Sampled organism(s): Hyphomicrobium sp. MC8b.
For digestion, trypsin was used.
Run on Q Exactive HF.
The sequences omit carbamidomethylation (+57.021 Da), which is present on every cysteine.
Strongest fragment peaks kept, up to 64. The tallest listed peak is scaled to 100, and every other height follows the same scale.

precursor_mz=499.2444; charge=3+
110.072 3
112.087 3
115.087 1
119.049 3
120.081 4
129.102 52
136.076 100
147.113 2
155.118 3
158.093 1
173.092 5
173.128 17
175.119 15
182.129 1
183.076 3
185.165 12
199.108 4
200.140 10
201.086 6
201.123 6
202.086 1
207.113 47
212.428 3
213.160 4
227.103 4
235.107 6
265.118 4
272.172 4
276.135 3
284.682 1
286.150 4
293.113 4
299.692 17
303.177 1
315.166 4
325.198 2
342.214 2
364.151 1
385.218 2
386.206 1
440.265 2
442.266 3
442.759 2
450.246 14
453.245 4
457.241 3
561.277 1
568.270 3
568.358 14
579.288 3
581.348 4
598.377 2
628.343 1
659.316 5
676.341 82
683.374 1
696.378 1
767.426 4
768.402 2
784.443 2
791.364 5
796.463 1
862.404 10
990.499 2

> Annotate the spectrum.
175.119 -> y1; 303.177 -> y2; 450.246 -> y3; 579.288 -> y4; 676.341 -> y5; 791.364 -> y6; 862.404 -> y7; 990.499 -> y8; 235.107 -> b2; 364.151 -> b3; 158.093 -> y1-NH3; 286.150 -> y2-NH3; 561.277 -> y4-H2O; 659.316 -> y5-NH3; 207.113 -> a2; 173.092 -> EA-CO internal; 183.076 -> EA-H2O internal; 199.108 -> PE-CO internal; 200.140 -> AK internal; 201.086 -> EA internal; 227.103 -> PE internal; 265.118 -> YE-CO internal; 276.135 -> FQ internal; 293.113 -> YE internal; 315.166 -> KAD internal; 342.214 -> AAKA internal; 112.087 -> immonium R-NH3; 120.081 -> immonium F; 136.076 -> immonium Y

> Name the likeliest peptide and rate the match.
AYEAAKADPEFQR 99%

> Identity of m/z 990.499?
That peak, m/z 990.499, is y8: the last 8 residues (KADPEFQR), charge 1+.

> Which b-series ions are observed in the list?
b2 and b3.

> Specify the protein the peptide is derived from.
Tryptophan synthase beta chain (trpB, A0A1I7MV08, Hyphomicrobium facile), residues 48 to 60.